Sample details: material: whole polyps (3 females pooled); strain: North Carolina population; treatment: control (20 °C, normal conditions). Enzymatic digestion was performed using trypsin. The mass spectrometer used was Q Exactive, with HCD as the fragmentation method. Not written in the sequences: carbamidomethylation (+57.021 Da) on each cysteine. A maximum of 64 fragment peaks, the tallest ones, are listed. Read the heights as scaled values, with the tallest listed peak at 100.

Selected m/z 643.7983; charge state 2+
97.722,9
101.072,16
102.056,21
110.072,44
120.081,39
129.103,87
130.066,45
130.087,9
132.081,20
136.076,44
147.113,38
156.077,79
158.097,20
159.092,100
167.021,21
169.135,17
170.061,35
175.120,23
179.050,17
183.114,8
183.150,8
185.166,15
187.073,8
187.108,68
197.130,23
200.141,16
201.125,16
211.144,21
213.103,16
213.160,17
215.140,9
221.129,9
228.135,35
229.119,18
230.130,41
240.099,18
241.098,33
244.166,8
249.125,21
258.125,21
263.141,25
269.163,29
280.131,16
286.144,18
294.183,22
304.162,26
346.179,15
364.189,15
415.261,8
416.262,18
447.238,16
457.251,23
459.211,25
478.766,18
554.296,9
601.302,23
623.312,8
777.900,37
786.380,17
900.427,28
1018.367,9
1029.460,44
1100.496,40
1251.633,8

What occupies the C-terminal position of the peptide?
That is lysine (K).

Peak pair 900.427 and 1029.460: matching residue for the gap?
The observed gap, 129.033, agrees with the residue mass of glutamate (E), 129.043.

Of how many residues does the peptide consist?
Residue count: 11.

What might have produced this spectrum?
#1 WAENGQGSYFK (almost certain, 99%)

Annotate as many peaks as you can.
101.07 (immonium Q), 102.06 (immonium E), 120.08 (immonium F), 129.10 (y1-H2O), 130.09 (y1-NH3), 136.08 (immonium Y), 147.11 (y1), 159.09 (immonium W), 230.13 (a2), 258.13 (b2), 294.18 (y2), 457.25 (y3), 601.30 (y5), 786.38 (y7), 900.43 (y8), 1029.46 (y9), 1100.50 (y10)

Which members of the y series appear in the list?
y1, y2, y3, y5, y7, y8, y9 and y10.

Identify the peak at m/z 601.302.
Peak m/z 601.302 -> y5: the last 5 residues (GSYFK), charge 1+.